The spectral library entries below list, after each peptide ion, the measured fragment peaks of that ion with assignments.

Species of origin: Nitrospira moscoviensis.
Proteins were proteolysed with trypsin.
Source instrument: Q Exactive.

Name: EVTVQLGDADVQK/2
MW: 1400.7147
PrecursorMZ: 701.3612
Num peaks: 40
101.07 9 immonium Q
103.01 8
112.09 7
117.60 8
128.49 7
129.10 11 y1-18
147.11 8 y1
171.11 12
173.13 28
175.12 21
183.11 14
201.12 54 a2
211.11 16 b2-18
225.04 7
228.13 10
229.12 14 b2
239.09 30
257.16 9 y2-18
258.14 13 y2-17
275.17 10 y2
294.14 19
301.06 17
312.15 32 b3-18
330.16 14 b3
359.12 10 GDAD internal
365.22 7
374.24 9 y3
470.38 12
478.25 11 y9-18^2+
560.30 13 y5
582.24 8
629.34 100
641.35 8
658.37 11
684.35 13
732.34 26 y7
836.31 11
845.42 12 y8
846.45 12
956.46 11 y9-17
Match confidence: firm, 99%